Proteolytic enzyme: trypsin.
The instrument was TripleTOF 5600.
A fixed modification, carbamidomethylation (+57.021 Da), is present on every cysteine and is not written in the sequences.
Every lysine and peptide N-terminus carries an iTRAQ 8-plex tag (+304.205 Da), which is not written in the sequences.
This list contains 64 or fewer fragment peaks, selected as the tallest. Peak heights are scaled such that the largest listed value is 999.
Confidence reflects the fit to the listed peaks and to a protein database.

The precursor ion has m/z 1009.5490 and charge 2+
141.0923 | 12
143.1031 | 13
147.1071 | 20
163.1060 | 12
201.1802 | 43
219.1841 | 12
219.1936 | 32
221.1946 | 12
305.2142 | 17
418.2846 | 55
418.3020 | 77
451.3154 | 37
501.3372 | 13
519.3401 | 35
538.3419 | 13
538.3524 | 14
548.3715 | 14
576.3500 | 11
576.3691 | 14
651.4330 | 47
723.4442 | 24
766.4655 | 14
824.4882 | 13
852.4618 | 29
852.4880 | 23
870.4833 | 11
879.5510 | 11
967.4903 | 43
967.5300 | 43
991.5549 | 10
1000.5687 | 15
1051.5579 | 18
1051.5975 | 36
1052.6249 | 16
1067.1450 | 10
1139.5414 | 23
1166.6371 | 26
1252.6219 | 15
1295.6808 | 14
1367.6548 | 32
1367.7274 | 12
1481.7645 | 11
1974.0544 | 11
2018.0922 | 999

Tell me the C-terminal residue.
K = lysine.

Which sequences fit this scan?
LTGFEN(+0.98)GDIDLSK
Chance of being right: 99%

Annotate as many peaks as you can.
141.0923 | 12 ?
143.1031 | 13 ?
147.1071 | 20 ?
163.1060 | 12 ?
201.1802 | 43 ?
219.1841 | 12 ?
219.1936 | 32 ?
221.1946 | 12 ?
305.2142 | 17 whole tag
418.2846 | 55 ?
418.3020 | 77 b1+
451.3154 | 37 y1+
501.3372 | 13 b2-H2O+
519.3401 | 35 b2+
538.3419 | 13 ?
538.3524 | 14 y2+
548.3715 | 14 a3+
576.3500 | 11 ?
576.3691 | 14 b3+
651.4330 | 47 y3+
723.4442 | 24 b4+
766.4655 | 14 y4+
824.4882 | 13 a5+
852.4618 | 29 ?
852.4880 | 23 b5+
870.4833 | 11 ?
879.5510 | 11 y5+
967.4903 | 43 b6+
967.5300 | 43 ?
991.5549 | 10 ?
1000.5687 | 15 ?
1051.5579 | 18 ?
1051.5975 | 36 y7+
1052.6249 | 16 ?
1067.1450 | 10 ?
1139.5414 | 23 b8+
1166.6371 | 26 y8+
1252.6219 | 15 b9+
1295.6808 | 14 y9+
1367.6548 | 32 b10+
1367.7274 | 12 ?
1481.7645 | 11 y11-H2O+
1974.0544 | 11 ?
2018.0922 | 999 parent+

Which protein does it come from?
Beta-galactosidase (Ahy_B03g068786, A0A445AAT1), residues 706 to 718.